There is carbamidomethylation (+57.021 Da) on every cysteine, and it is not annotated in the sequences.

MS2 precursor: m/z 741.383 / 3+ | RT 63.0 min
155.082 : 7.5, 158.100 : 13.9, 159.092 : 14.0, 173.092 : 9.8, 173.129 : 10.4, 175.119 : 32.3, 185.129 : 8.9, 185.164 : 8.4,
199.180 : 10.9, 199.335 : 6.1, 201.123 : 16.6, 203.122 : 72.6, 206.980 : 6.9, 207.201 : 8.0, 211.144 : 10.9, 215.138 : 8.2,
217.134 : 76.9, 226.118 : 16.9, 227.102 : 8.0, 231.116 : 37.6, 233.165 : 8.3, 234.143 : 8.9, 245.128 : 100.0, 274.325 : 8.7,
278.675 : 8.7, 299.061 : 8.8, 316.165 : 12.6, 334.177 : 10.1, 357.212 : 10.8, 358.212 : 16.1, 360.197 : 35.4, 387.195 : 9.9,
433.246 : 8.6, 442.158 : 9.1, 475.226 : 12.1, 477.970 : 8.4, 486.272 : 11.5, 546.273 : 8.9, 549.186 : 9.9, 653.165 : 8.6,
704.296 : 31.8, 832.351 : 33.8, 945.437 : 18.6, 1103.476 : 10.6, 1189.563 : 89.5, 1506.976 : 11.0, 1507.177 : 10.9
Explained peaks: 155.082 int AT-H2O, 173.092 int AT, 175.119 y1, 185.129 int AL, 203.122 a2, 211.144 int IP, 217.134 int PF-CO, 231.116 b2, 245.128 int PF, 316.165 int VFS-H2O, 334.177 int VFS, 357.212 int ATAL, 358.212 int IPF, 360.197 y3, 433.246 int VFSV, 475.226 y4, 486.272 int PFLQ, 546.273 b5-H2O, 704.296 y6, 832.351 y7, 945.437 y8, 1189.563 y10
Proposed sequence: MVFSVATALIPFLQNDDANR 0.90
Backbone bonds with an ion: 8 of 19; Measured neutral mass: 2221.127 Da; Order not fixed by the main ion series: M1-V2, F3-I10, P11-F12, N15-D16, A18-N19

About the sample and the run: Digestion of the proteins employed trypsin. Fragmentation was carried out by HCD, with Q Exactive as the instrument.